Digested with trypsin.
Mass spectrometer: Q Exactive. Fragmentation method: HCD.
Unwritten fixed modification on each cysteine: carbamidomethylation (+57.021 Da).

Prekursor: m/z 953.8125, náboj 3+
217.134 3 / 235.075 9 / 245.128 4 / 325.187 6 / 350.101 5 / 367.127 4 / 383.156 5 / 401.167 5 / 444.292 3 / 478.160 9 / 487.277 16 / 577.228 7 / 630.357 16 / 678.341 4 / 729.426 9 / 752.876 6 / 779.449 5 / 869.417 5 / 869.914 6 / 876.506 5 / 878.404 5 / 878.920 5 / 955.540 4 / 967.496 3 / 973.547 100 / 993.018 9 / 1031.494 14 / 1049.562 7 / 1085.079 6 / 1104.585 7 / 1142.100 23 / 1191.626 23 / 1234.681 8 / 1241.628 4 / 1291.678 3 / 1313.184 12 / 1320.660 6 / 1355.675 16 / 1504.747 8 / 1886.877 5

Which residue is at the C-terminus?
R (arginine).

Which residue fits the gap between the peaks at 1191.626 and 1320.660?
Observed 129.034, residue mass 129.043, matched to glutamate (E).

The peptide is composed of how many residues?
Length: 26 residues.

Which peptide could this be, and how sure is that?
SM[Oxidation]DQVNALRPLNPSESMPFVGEVLGR
Confidence: confident, 99%

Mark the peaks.
444.292 = y4 | 630.357 = y6 | 729.426 = y7 | 973.547 = y9 | 487.277 = y9++ | 1104.585 = y10 | 1191.626 = y11 | 1320.660 = y12 | 1504.747 = y14 | 752.876 = y14++ | 993.018 = y18++ | 1049.562 = y19++ | 1085.079 = y20++ | 1142.100 = y21++ | 1313.184 = y24++ | 235.075 = b2 | 350.101 = b3 | 478.160 = b4 | 577.228 = b5 | 1031.494 = b9 | 1241.628 = b11 | 1355.675 = b12 | 678.341 = b12++ | 1886.877 = b17 | 955.540 = y9-H2O | 967.496 = b9-CH4SO | 1291.678 = b12-CH4SO | 869.417 = b16-H2O++ | 869.914 = b16-NH3++ | 217.134 = internal PF-CO | 245.128 = internal PF | 325.187 = internal PLN | 401.167 = internal PSES

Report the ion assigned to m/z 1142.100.
Assignment for m/z 1142.100: y21++, i.e. the last 21 residues (NALRPLNPSESMPFVGEVLGR), charge 2+.

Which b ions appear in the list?
b2, b3, b4, b5, b9, b11, b12 and b17.

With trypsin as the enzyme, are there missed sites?
None.